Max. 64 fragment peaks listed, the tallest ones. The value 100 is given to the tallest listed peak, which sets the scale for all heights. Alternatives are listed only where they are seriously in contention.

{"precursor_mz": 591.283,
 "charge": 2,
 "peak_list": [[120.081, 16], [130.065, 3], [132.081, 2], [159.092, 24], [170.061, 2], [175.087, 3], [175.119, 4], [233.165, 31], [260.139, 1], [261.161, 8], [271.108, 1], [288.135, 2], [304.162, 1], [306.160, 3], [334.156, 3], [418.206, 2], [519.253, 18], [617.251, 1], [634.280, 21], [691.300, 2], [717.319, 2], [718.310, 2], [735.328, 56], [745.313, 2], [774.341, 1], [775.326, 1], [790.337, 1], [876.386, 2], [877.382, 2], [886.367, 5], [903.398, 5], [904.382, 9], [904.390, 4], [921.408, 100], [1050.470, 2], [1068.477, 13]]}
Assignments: 175.119: y1 +R; 304.162: y2 +E; 418.206: y3 +N; 519.253: y4 +T; 634.280: y5 +D; 735.328: y6 +T; 921.408: y7 +W; 1068.477: y8 +F; 261.161: b2 +LF; 617.251: y5-NH3; 717.319: y6-H2O; 903.398: y7-H2O; 904.382: y7-NH3; 1050.470: y8-H2O; 233.165: a2; 260.139: internal WT-CO; 288.135: internal WT; 306.160: internal FW-CO; 334.156: internal FW; 120.081: F immonium; 159.092: W immonium
Putative IDs:
1. LFWTDTNER (99%)
Molecular formula: C53H76N14O17 | Monoisotopic mass: 1180.5513 Da | Bond coverage: 8 of 8 | Precursor neutral mass: 1180.551 Da | Order not shown by the fragments: none

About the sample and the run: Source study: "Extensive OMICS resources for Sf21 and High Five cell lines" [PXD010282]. Species listed for the study: Spodoptera frugiperda and Trichoplusia ni. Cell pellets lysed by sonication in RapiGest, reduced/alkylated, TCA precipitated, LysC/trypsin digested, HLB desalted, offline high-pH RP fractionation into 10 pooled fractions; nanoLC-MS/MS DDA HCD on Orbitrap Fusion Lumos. Digestion: trypsin. These are deconvoluted peaks, so an ion of higher charge, the precursor included, can appear at its 1+ m/z.